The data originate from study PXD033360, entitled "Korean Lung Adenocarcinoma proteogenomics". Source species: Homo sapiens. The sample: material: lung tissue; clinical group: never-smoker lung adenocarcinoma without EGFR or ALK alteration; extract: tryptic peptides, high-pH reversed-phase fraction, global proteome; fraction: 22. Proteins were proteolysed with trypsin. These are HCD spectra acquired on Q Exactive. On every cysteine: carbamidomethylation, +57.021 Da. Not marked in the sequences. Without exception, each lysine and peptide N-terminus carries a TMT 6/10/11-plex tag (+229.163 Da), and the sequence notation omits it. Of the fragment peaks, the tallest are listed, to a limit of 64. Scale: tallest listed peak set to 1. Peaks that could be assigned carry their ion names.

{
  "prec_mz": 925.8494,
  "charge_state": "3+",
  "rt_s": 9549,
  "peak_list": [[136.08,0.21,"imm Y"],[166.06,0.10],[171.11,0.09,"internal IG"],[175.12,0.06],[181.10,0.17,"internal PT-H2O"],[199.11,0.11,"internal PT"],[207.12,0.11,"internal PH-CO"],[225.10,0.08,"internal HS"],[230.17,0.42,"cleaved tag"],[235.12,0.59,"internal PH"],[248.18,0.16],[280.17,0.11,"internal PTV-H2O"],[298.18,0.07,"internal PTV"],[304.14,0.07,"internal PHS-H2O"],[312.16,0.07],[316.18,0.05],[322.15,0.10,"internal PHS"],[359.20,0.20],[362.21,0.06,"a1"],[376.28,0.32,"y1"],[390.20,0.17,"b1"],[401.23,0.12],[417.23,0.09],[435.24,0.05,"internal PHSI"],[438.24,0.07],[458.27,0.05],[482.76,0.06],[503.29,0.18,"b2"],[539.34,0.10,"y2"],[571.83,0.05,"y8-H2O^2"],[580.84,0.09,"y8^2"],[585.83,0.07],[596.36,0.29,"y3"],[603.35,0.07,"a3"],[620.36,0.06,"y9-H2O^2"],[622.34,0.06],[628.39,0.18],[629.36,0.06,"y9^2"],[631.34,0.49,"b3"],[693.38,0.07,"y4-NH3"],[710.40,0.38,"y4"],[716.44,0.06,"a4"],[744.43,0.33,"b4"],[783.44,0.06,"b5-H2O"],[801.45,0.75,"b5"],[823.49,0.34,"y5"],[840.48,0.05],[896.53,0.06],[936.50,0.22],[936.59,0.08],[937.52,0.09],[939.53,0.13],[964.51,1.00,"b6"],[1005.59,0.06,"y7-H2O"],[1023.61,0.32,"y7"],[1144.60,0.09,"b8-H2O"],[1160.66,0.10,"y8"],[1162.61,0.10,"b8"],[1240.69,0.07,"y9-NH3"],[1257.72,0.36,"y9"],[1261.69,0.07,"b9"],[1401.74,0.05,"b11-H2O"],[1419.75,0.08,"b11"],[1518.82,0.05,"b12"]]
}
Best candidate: CLQIGYPTVASVPHSIINGYK
Estimated confidence: 0.99
Other possibilities: nothing close
Modified residues: only the fixed ones
Formula: C121[13C]8H205N29[15N]2O34S
Precursor mass error: +2.5 ppm
Matched intensity: 81%
Cleavages seen: 17 of 20
Protein: Large ribosomal subunit protein uL10 (RPLP0, P05388)
Species: Homo sapiens
Neutral mass: 2774.526 Da